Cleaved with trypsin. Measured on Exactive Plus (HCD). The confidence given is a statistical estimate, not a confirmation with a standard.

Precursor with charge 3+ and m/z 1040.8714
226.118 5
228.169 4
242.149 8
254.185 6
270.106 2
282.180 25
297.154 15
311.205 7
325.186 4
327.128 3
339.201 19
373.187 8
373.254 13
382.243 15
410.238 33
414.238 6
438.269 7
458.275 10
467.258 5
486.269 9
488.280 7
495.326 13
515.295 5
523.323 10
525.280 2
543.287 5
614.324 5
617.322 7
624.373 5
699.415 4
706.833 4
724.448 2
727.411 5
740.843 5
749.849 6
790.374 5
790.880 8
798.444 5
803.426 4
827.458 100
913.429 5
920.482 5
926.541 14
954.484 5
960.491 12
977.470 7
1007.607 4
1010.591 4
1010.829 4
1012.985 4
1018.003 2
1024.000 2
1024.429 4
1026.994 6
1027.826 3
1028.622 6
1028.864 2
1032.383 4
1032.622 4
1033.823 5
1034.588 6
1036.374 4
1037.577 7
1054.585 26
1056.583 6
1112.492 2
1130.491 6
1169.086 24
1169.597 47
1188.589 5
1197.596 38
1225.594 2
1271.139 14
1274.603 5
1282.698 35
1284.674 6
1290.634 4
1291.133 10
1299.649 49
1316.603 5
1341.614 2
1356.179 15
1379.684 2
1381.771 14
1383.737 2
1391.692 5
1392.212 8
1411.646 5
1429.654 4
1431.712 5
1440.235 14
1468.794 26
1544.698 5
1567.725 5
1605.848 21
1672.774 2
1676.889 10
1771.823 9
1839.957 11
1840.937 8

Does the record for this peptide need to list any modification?
None to report.

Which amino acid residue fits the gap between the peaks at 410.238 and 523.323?
Difference 113.085, in line with leucine or isoleucine (L/I) (residue mass 113.084).

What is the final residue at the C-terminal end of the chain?
Arginine, i.e. R.

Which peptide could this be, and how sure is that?
AGIPAIGFGPGDEVYAHSVLDQVPIEDVVR (99%)

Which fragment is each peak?
* 373.254 = y3
* 488.280 = y4
* 617.322 = y5
* 827.458 = y7
* 414.238 = y7++
* 1054.585 = y9
* 1169.597 = y10
* 1282.698 = y11
* 1381.771 = y12
* 1468.794 = y13
* 1605.848 = y14
* 803.426 = y14++
* 1676.889 = y15
* 1839.957 = y16
* 920.482 = y16++
* 1169.086 = y21++
* 1197.596 = y22++
* 1271.139 = y23++
* 1299.649 = y24++
* 1356.179 = y25++
* 1391.692 = y26++
* 1440.235 = y27++
* 960.491 = y27+++
* 242.149 = b3
* 339.201 = b4
* 410.238 = b5
* 523.323 = b6
* 727.411 = b8
* 1188.589 = y22-H2O++
* 1290.634 = y24-H2O++
* 1291.133 = y24-NH3++
* 1431.712 = y27-NH3++
* 311.205 = a4
* 382.243 = a5
* 495.326 = a6
* 699.415 = a8
* 270.106 = internal-PGD
* 282.180 = internal-IPA
* 325.186 = internal-QVP
* 327.128 = internal-GPGD
* 438.269 = internal-QVPI
* 486.269 = internal-PAIGF
* 543.287 = internal-PAIGFG